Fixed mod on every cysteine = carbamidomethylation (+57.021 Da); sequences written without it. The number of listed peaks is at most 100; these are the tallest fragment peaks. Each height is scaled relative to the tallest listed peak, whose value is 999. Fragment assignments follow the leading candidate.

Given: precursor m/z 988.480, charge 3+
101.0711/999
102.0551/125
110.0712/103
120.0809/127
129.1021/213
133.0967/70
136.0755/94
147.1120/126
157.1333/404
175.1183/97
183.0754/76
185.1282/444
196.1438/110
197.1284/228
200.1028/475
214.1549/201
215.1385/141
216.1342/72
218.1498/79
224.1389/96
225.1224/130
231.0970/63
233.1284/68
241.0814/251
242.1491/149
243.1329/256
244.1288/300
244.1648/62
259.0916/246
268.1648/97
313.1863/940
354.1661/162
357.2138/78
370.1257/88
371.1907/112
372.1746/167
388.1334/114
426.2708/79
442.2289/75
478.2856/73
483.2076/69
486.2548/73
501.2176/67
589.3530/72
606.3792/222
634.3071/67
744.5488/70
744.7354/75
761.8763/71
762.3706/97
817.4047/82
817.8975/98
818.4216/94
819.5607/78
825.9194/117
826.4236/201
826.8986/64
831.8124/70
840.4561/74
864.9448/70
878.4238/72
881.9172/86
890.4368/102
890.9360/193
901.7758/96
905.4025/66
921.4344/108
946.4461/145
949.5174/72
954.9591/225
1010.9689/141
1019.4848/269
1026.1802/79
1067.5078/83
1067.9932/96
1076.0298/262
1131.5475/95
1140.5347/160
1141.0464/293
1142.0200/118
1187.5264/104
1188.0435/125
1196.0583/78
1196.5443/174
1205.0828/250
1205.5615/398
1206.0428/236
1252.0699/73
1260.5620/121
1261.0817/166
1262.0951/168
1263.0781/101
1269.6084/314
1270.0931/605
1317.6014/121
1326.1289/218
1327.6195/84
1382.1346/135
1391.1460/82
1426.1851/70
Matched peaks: 147.1120: y1 +K, 606.3792: y4 +RFR, 825.9194: y13++, 890.4368: y14++ +E, 954.9591: y15++ +E, 1019.4848: y16++ +E, 1076.0298: y17++ +L, 1140.5347: y18++ +E, 1205.0828: y19++ +E, 1269.6084: y20++ +E, 1326.1289: y21++ +L, 185.1282: b2 +IA, 313.1863: b3 +Q, 426.2708: b4 +L, 129.1021: y1-H2O, 589.3530: y4-NH3, 818.4216: y6-NH3, 817.4047: y13-NH3++, 881.9172: y14-NH3++, 946.4461: y15-NH3++, 1010.9689: y16-NH3++, 1067.5078: y17-NH3++, 1131.5475: y18-H2O++, 1196.0583: y19-H2O++, 1196.5443: y19-NH3++, 1260.5620: y20-H2O++, 1261.0817: y20-NH3++, 1317.6014: y21-NH3++, 157.1333: a2, 354.1661: internal LEE-H2O, 370.1257: internal EEE-H2O, 371.1907: internal QLE, 372.1746: internal LEE, 388.1334: internal EEE, 442.2289: internal AQLE, 501.2176: internal LEEE, 101.0711: Q immonium, 102.0551: E immonium, 120.0809: F immonium, 826.4236: y13++ M+1, 890.9360: y14++ M+1, 1141.0464: y18++ M+1
Call: IAQLEEELEEEQSNMELLNDRFRK - probable, 90%
Modifications: none
Backbone bonds with an ion: 12 of 23
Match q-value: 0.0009
Protein match: Myosin-10 (Myh10, Q61879)

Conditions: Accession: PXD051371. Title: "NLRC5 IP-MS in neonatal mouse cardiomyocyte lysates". The sample was taken from Mus musculus. Neonatal mouse cardiomyocyte lysates were immunoprecipitated with an anti-NLRC5 antibody or control IgG to identify NLRC5-interacting proteins. Runs appear to come from two cell conditions, likely a negative control and NLRC5 overexpression. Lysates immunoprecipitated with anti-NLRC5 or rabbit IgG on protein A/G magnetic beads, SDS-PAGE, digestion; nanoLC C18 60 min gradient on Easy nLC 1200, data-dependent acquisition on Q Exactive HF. Digested with trypsin. Peptides were fragmented with HCD and the spectra were recorded on Q Exactive HF.